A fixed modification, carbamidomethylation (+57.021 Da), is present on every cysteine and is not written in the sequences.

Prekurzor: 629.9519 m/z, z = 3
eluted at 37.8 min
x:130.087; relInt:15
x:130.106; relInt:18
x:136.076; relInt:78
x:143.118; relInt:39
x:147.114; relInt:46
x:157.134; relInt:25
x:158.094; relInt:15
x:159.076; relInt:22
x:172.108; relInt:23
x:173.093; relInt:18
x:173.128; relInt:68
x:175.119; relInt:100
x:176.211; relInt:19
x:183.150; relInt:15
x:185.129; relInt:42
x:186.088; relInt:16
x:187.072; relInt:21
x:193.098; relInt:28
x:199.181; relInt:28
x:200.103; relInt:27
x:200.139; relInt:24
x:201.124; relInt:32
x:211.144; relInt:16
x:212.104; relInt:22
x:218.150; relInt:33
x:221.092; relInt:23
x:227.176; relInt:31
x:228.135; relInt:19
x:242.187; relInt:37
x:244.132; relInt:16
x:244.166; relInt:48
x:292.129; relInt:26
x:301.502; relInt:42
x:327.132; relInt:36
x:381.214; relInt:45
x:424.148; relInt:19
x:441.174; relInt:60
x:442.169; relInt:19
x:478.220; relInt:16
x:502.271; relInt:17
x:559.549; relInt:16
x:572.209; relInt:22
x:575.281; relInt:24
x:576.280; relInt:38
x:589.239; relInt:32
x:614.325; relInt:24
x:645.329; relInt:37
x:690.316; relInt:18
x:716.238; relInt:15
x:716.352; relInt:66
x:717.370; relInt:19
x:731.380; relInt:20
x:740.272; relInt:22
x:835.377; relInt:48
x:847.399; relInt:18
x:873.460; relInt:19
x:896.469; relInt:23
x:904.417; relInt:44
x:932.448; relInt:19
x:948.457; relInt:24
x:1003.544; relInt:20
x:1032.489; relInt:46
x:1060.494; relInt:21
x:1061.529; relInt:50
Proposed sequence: GVPNDNMQGAGMATYYAK
Certainty: strong
PTMs: none; Molecular formula: C80H122N22O27S2; Calculated monoisotopic mass: 1886.8291 Da; Intensity explained: 31%; Cleavages seen: 8 of 17; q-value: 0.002; Precursor neutral mass: 1886.834 Da
Peak identities: 130.087 y1-NH3, 136.076 imm. Y, 147.114 y1, 186.088 GAG internal, 200.139 y2-H2O, 201.124 y2-NH3, 218.150 y2, 327.132 PND internal, 381.214 y3, 441.174 PNDN internal, 645.329 y5, 716.352 y6, 847.399 y7, 904.417 y8, 1032.489 y10

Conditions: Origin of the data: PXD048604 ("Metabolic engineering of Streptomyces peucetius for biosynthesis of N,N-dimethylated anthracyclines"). Source organism: Streptomyces peucetius subsp. caesius. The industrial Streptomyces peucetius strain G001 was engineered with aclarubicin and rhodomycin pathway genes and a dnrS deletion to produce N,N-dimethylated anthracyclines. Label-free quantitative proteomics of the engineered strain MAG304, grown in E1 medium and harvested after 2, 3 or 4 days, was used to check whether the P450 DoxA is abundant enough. Protein digestion was performed with trypsin. Acquisition details: instrument Q Exactive HF, fragmentation HCD.